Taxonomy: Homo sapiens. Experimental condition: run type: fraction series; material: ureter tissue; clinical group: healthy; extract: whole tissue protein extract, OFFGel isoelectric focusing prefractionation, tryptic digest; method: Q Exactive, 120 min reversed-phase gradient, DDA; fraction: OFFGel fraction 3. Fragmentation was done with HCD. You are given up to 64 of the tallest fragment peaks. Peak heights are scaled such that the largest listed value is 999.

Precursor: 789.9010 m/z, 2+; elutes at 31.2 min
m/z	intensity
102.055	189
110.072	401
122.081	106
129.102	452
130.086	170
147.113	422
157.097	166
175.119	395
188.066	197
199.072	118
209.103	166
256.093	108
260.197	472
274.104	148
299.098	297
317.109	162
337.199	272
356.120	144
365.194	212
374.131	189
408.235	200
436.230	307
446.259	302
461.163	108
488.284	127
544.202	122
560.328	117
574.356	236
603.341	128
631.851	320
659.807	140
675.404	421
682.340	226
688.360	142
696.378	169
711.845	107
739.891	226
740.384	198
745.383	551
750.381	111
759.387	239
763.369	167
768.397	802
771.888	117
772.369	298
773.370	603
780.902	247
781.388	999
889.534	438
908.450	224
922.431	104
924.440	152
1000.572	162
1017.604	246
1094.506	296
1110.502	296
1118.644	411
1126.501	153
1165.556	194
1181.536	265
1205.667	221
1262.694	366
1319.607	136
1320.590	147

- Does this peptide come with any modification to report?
  Yes, specifically carbamylation on the N-terminus.

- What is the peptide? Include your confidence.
  [Carbamyl]-GSEGSTQTLTKGELK 99%

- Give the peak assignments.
  147.11: y1, 260.20: y2, 446.26: y4, 574.36: y5, 675.40: y6, 889.53: y8, 1118.64: y10, 1205.67: y11, 603.34: y11²⁺, 1262.69: y12, 631.85: y12²⁺, 696.38: y13²⁺, 739.89: y14²⁺, 188.07: b2, 317.11: b3, 374.13: b4, 461.16: b5, 1319.61: b13, 129.10: y1-H2O, 130.09: y1-NH3, 1000.57: y9-NH3, 299.10: b3-H2O, 356.12: b4-H2O, 544.20: b6-H2O, 780.90: precursor-H2O²⁺, 781.39: precursor-NH3²⁺, 256.09: int. SEG-H2O, 274.10: int. SEG, 102.06: E immonium

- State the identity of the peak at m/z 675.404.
  The ion y6 accounts for m/z 675.404: the last 6 residues (TKGELK), charge 1+.